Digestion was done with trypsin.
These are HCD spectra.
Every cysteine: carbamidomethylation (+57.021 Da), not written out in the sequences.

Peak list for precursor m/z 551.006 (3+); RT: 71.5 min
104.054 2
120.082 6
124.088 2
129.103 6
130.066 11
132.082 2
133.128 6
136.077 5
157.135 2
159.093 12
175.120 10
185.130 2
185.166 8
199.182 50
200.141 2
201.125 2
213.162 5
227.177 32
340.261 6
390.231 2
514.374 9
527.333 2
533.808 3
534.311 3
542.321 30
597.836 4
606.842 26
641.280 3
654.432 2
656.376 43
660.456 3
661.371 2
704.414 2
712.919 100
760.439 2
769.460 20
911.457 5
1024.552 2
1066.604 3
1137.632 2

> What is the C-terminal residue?
Residue: arginine (R).

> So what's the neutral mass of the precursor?
Evaluating 3 × (m/z − 1.00728) gives 1649.996 Da.

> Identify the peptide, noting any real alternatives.
LLLVEPSRNDLLLR
Match confidence: 99%

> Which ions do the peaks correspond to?
175.120 y1; 514.374 y4; 542.321 y9²⁺; 606.842 y10²⁺; 656.376 y11²⁺; 712.919 y12²⁺; 769.460 y13²⁺; 227.177 b2; 340.261 b3; 1137.632 b10; 1066.604 y9-NH3; 533.808 y9-NH3²⁺; 597.836 y10-H2O²⁺; 199.182 a2; 185.166 LV-CO internal; 213.162 LV internal; 534.311 y9-NH3²⁺ isotope

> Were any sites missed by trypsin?
Cleavage did not occur after R8; the total is 1.

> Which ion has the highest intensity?
For m/z 712.919, the assignment is y12²⁺: the last 12 residues (LVEPSRNDLLLR), charge 2+.

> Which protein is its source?
Origin recognition complex subunit 1 (ORC1, Q13415), residues 831 to 844.